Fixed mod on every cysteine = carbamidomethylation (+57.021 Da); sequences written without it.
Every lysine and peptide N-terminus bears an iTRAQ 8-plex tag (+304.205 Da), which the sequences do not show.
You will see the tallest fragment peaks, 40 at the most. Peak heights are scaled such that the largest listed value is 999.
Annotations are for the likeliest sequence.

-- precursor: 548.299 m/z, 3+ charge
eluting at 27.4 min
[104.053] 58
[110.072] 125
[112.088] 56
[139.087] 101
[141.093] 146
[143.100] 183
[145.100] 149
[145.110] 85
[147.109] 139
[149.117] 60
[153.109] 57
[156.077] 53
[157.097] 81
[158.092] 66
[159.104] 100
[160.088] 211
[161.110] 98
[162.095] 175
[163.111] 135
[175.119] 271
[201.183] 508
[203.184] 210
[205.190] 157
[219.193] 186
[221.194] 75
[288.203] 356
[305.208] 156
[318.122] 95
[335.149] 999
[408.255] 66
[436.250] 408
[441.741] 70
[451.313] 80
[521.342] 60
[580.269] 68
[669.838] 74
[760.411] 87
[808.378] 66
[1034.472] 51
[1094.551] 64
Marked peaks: y1 (175.119); y2 (335.149); y4++ (441.741); y6 (1094.551); b1 (436.250); y1-NH3 (158.092); y2-NH3 (318.122); a1 (408.255); a2 (521.342); internal-PDKD (760.411); imm. M (104.053); imm. R-NH3 (112.088)
Call: MLPDKDCR (0.99)
Modifications: only the fixed ones | Elemental formula: C55[13C]14H119N19[15N]2O20S2 | Monoisotopic mass: 1641.8792 Da | Intensity explained: 37% | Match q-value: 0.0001 | Protein match: Cofilin-1 (CFL1, P23528) | Protein positions: 74-81 | Observed mass: 1641.875 Da | Order taken from the database: P3-D4, K5-D6

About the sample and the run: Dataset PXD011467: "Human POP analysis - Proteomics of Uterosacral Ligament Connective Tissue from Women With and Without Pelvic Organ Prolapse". Sample: Homo sapiens. Tissue ground in liquid nitrogen, extracted in SDS/DTT/Tris buffer at 95 °C with sonication, tryptic digestion, iTRAQ labelling, LC-MS/MS on a Q Exactive. Proteolytic enzyme: trypsin. Tandem mass spectra were obtained on Q Exactive.